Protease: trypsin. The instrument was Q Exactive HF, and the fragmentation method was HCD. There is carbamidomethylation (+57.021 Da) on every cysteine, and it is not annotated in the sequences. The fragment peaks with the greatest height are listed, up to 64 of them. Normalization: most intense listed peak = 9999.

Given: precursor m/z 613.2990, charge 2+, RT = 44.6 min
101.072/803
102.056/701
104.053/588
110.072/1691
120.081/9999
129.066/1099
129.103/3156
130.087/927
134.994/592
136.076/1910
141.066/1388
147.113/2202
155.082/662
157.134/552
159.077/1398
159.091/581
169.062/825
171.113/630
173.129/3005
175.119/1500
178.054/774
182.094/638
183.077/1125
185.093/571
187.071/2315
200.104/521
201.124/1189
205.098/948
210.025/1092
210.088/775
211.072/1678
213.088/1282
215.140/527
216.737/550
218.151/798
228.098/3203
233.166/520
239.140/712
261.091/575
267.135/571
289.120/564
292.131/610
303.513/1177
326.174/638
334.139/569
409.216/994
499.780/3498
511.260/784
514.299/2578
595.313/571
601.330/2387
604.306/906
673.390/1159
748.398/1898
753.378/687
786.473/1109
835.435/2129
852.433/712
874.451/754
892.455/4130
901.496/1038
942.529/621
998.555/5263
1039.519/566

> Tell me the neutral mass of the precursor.
1224.583 Da, where the mass equals 2 times (m/z − 1.00728).

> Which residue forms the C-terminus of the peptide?
Residue: lysine (K).

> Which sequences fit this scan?
N(+0.98)AFGSFSPAQAK (high, 98%)

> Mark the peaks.
120.081: F immonium, 892.455: y(9), 129.103: y(1)-H2O, 514.299: y(5), 601.330: y(6), 187.071: b(2), 147.113: y(1), 835.435: y(8), 748.398: y(7), 159.077: a(2), 201.124: y(2)-NH3, 409.216: y(8)-H2O²⁺, 205.098: int. FG, 130.087: y(1)-NH3, 169.062: b(2)-H2O, 101.072: Q immonium, 218.151: y(2), 511.260: y(10)-H2O²⁺, 874.451: y(9)-H2O, 292.131: int. FGS, 185.093: int. SP, 334.139: b(3), 1039.519: y(10), 200.104: int. AQ